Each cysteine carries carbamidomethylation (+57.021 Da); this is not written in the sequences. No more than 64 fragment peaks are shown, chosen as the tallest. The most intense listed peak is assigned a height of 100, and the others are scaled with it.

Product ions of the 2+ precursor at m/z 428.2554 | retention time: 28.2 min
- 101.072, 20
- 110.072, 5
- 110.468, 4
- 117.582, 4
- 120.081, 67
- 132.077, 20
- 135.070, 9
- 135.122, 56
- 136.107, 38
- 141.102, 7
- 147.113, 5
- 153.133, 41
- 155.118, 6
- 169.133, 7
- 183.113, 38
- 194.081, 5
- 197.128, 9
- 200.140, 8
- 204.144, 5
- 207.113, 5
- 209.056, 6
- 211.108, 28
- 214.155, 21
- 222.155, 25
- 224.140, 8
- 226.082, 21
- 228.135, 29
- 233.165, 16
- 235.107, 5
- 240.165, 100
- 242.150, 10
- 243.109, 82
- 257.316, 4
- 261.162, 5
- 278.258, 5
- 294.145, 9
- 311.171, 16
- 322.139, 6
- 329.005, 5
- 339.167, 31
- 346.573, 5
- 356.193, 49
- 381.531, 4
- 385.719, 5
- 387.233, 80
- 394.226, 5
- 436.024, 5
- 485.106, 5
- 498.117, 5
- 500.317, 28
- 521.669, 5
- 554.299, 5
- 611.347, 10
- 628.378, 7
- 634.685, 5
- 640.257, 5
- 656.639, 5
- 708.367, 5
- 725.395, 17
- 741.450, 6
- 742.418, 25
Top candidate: LNQLFSK[Label:13C(6)]
Probability correct: 0.99
Elemental formula: C33[13C]6H64N10O11; Monoisotopic mass: 854.4957 Da; Precursor error: +0.6 ppm; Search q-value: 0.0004; From protein: Unconventional myosin-Ia (Myo1a, O88329); Protein positions: 472-478; Taxon: Mus musculus; Measured neutral mass: 854.496 Da; Order not fixed by the main ion series: none
Annotated peaks:
imm Q	101.072
imm F	120.081
y1-H2O	135.122
y1-NH3	136.107
y1	153.133
a2	200.140
FS-CO internal	207.113
b2-NH3	211.108
y2-H2O	222.155
b2	228.135
LF-CO internal	233.165
FS internal	235.107
y2	240.165
y4-NH3²⁺	242.150
NQ internal	243.109
LF internal	261.162
b3-NH3	339.167
b3	356.193
y3	387.233
y4	500.317
y5-NH3	611.347
y5	628.378
y6-NH3	725.395
y6	742.418

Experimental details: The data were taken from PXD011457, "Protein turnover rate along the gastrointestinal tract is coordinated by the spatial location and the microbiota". Taxon: Mus musculus. Sample details: treatment: germ-free. Proteins were cut into peptides with trypsin. MS2 fragmentation method: HCD.